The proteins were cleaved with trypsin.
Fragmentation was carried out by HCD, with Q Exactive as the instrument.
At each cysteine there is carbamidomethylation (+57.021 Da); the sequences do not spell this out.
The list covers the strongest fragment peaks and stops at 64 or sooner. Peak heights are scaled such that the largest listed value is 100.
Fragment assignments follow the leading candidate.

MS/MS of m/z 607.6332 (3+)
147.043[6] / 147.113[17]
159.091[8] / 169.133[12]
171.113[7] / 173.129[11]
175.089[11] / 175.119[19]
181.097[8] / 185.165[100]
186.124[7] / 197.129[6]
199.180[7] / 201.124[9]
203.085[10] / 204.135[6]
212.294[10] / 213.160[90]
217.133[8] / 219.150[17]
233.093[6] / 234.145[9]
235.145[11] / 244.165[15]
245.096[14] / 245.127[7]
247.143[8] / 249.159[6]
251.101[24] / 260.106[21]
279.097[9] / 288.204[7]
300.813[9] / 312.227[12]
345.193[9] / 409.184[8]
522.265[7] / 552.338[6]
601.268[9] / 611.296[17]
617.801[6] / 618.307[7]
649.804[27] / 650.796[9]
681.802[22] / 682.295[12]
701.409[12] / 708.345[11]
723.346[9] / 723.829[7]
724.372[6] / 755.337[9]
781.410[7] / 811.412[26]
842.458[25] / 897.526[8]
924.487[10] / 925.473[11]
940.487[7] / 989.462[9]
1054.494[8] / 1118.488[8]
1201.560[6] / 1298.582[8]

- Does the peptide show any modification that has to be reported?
  Yes. Modification list: oxidation on M6 and oxidation on M14.

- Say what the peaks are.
  immonium W at 159.091, y(1) at 175.119, a(2) at 185.165, b(2) at 213.160, b(3) at 312.227, y(3) at 409.184, y(4) at 522.265, y(11)-CH4SO²⁺ at 649.804, y(11)²⁺ at 681.802, y(5) at 708.345, y(12)²⁺ at 755.337, y(6)-CH4SO at 781.410, y(8) at 989.462, y(9) at 1118.488

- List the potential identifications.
  VLVFPM(ox)EGSHWLSM(ox)R, probability 0.99
Further peaks fit a co-eluting peptide: VIHHTLPVISLYCLR [z=3] - y(2) at 288.204, y(4) at 611.296, b(6) at 701.409, y(6) at 811.412, b(8) at 897.526